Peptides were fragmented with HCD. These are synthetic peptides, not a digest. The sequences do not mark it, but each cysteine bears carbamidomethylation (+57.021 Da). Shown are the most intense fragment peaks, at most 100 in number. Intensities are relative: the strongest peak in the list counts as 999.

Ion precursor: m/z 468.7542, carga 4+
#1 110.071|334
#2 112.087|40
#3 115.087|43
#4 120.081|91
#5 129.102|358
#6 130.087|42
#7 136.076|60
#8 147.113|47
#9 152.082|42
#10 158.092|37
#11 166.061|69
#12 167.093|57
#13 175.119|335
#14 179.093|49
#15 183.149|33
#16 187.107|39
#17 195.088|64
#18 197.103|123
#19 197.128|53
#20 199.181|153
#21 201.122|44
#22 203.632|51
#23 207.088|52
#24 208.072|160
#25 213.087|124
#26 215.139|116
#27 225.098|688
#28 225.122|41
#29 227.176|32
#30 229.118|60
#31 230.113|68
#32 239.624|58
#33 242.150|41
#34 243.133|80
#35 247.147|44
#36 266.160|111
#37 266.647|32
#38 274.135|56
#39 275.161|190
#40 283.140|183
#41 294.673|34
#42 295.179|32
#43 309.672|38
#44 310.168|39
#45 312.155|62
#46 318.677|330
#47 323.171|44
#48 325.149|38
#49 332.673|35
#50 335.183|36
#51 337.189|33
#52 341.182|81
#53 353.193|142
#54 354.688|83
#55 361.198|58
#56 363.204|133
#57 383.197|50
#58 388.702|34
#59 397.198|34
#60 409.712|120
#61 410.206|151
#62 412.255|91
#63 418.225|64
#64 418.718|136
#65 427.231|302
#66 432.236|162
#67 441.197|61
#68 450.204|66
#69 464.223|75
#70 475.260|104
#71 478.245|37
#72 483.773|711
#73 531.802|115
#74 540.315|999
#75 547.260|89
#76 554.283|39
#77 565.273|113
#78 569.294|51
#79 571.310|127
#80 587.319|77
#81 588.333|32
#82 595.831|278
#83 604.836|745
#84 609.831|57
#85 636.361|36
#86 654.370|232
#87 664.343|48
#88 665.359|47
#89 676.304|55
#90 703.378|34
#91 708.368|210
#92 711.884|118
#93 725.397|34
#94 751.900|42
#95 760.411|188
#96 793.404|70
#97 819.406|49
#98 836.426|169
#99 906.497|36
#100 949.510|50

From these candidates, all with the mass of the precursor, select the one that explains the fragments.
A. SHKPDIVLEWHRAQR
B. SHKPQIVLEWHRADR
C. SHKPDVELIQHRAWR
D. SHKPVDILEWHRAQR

SHKPDVELIQHRAWR, choice C. Count of matched b and y ions: 9 for A, 7 for B, 21 for C and 10 for D.

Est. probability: 0.99
Matched peaks:
110.071  imm. H
112.087  imm. R-NH3
158.092  y1-NH3
175.119  y1
197.103  a2
199.181  internal-LI-CO
201.122  internal-VE-CO
207.088  b2-H2O
213.087  internal-PD
215.139  internal-EL-CO
225.098  b2
225.122  internal-EL-H2O
227.176  internal-LI
229.118  internal-VE
242.150  internal-IQ
243.133  internal-EL
266.160  internal-HK
274.135  b5-H2O 2+
283.140  b5 2+
294.673  y4 2+
312.155  internal-PDV
332.673  b6 2+
335.183  b3-H2O
341.182  internal-KPD
353.193  b3
354.688  y5-NH3 2+
361.198  y2
363.204  y5 2+
397.198  b7 2+
418.718  y6-NH3 2+
427.231  y6 2+
432.236  y3
441.197  internal-PDVE
475.260  y7-NH3 2+
483.773  y7 2+
531.802  y8-NH3 2+
540.315  y8 2+
547.260  b5-H2O
554.283  internal-PDVEL
565.273  b5
571.310  y4-NH3
588.333  y4
595.831  y9-H2O 2+
604.836  y9 2+
654.370  y10 2+
664.343  b6
708.368  y5-NH3
711.884  y11 2+
725.397  y5
751.900  y12-NH3 2+
760.411  y12 2+
836.426  y6-NH3
949.510  y7-NH3